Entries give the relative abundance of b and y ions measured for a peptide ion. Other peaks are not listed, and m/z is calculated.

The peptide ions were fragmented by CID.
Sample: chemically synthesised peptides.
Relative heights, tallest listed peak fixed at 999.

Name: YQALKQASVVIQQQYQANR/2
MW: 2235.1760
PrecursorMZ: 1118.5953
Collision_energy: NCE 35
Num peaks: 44
360.20 48 y3
363.17 226 b3
476.25 120 b4
488.26 98 y4
495.27 15 b9^2
601.35 5 b11^2
604.35 59 b5
624.33 8 y10^2
651.32 230 y5
717.38 9 y12^2
729.41 4 b13^2
732.40 205 b6
779.38 230 y6
793.44 4 b14^2
803.44 208 b7
816.93 13 y14^2
874.97 17 b15^2
880.97 272 y15^2
890.47 181 b8
907.44 445 y7
937.52 164 y16^2
939.00 36 b16^2
973.03 200 y17^2
974.52 21 b17^2
989.54 401 b9
1031.54 1 b18^2
1035.50 786 y8
1088.61 306 b10
1148.58 859 y9
1201.69 281 b11
1247.65 999 y10
1329.75 141 b12
1346.72 286 y11
1433.75 659 y12
1457.81 91 b13
1504.79 686 y13
1585.87 95 b14
1632.85 630 y14
1748.93 44 b15
1760.94 123 y15
1874.02 16 y16
1876.99 43 b16
1945.06 17 y17
1948.03 33 b17

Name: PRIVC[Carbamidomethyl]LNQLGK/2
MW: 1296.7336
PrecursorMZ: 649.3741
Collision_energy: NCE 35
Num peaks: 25
204.13 159 y2
254.16 137 b2
280.16 3 y5^2
317.22 197 y3
367.25 310 b3
416.72 20 y7^2
427.24 144 b7^2
445.28 65 y4
466.26 999 y8^2
466.31 999 b4
491.27 303 b8^2
547.81 118 b9^2
559.32 166 y5
576.32 146 b10^2
600.85 30 y10^2
626.34 262 b5
672.40 92 y6
739.43 276 b6
832.43 236 y7
853.47 357 b7
931.50 80 y8
981.53 516 b8
1044.59 173 y9
1094.61 673 b9
1151.64 356 b10

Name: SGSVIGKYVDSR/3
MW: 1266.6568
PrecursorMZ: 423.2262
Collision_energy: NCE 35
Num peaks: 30
145.06 73 b2
175.12 8 y1
189.09 11 y3^2
232.09 72 b3
238.63 61 y4^2
262.15 360 y2
315.18 36 b7^2
320.16 77 y5^2
331.16 116 b4
377.18 462 y3
384.21 25 y6^2
396.72 64 b8^2
412.72 726 y7^2
444.25 118 b5
446.25 156 b9^2
469.26 999 y8^2
476.25 109 y4
501.27 12 b6
503.76 197 b10^2
518.79 477 y9^2
547.28 2 b11^2
562.31 737 y10^2
590.82 85 y11^2
629.36 35 b7
639.31 64 y5
767.40 1 y6
792.43 101 b8
824.43 2 y7
891.49 7 b9
937.51 1 y8

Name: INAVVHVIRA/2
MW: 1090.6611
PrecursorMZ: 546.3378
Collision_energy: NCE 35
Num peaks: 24
228.13 230 b2
246.16 99 y2
298.19 106 y5^2
299.17 420 b3
347.72 83 y6^2
359.24 220 y3
367.22 38 b7^2
397.26 104 y7^2
398.24 247 b4
423.76 20 b8^2
432.77 577 y8^2
458.31 304 y4
489.80 547 y9^2
497.31 134 b5
501.81 853 b9^2
595.37 848 y5
634.37 153 b6
694.44 999 y6
733.44 185 b7
793.50 317 y7
846.52 117 b8
864.54 320 y8
978.58 25 y9
1002.62 7 b9

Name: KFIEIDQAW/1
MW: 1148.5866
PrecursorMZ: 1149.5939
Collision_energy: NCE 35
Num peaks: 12
389.25 20 b3
404.19 3 y3
518.30 40 b4
519.22 8 y4
631.38 168 b5
632.30 29 y5
746.41 419 b6
761.35 30 y6
874.43 240 y7
874.47 240 b7
945.50 999 b8
1021.50 21 y8